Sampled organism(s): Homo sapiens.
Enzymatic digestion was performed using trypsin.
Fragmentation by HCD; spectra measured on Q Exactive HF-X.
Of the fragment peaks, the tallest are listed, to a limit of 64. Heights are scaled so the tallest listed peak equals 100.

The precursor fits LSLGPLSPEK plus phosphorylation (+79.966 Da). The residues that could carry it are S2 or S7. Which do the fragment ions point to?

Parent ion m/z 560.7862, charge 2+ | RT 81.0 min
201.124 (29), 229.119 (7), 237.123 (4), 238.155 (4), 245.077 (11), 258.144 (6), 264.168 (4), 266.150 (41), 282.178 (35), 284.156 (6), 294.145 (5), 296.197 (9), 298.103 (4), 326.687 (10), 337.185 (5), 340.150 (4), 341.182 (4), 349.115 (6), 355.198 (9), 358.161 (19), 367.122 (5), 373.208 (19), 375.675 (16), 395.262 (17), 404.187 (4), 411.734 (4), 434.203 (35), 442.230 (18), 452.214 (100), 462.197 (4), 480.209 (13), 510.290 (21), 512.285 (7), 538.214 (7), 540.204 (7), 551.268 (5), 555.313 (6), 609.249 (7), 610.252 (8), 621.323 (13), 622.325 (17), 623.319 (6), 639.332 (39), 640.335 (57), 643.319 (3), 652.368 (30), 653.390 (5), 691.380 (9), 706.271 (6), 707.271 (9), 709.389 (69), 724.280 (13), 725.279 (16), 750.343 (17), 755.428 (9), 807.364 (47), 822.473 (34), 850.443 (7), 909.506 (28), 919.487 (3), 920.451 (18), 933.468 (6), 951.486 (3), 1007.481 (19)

Looking at b2 at 201.124, y7 at 807.364 and y8 at 920.451, the match is with S7, not with S2. The site turns out to be S7: LSLGPLS[Phospho]PEK.

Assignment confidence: 0.99
Annotation:
| m/z | ion |
|---|---|
| 373.208 | y3 +PEK |
| 540.204 | y4 +S[Phospho] |
| 750.343 | y6 +PL |
| 375.675 | y6^2 |
| 807.364 | y7 +G |
| 404.187 | y7^2 |
| 920.451 | y8 +L |
| 1007.481 | y9 +S |
| 201.124 | b2 +LS |
| 258.144 | y2-H2O |
| 355.198 | y3-H2O |
| 442.230 | y4-H3PO4 |
| 555.313 | y5-H3PO4 |
| 652.368 | y6-H3PO4 |
| 326.687 | y6-H3PO4^2 |
| 709.389 | y7-H3PO4 |
| 822.473 | y8-H3PO4 |
| 452.214 | y8-NH3^2 |
| 909.506 | y9-H3PO4 |
| 296.197 | b3-H2O |